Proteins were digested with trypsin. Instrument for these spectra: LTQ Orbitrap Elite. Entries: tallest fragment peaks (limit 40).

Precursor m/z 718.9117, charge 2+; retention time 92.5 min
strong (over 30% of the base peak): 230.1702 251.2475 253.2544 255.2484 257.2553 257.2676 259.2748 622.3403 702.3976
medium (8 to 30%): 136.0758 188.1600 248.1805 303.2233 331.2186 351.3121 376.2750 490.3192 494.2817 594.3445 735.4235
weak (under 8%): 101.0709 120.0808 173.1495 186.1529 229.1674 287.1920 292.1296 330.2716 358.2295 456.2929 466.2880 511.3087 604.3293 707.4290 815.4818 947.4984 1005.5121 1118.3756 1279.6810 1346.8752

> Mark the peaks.
376.2750 y1, 490.3192 y2, 702.3976 y4, 815.4818 y5, 331.2186 b1, 494.2817 b2, 622.3403 b3, 735.4235 b4, 947.4984 b6, 604.3293 b3-H2O, 303.2233 a1, 466.2880 a2, 594.3445 a3, 707.4290 a4, 101.0709 imm Q, 136.0758 imm Y, 230.1702 intact tag

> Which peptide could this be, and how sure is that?
[TMT6plex]-TYQLPDNK[TMT6plex] (0.99)

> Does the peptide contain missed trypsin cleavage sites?
Zero.

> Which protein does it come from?
Dipeptidyl peptidase 1 (MGAL_10B025597, A0A8B6HD04), residues 146 to 153.

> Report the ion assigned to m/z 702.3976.
What appears at m/z 702.3976 is y4, namely the last 4 residues (PDNK), charge 1+.

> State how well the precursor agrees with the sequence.
Compared with the calculated m/z (718.9111), the error amounts to +0.8 ppm.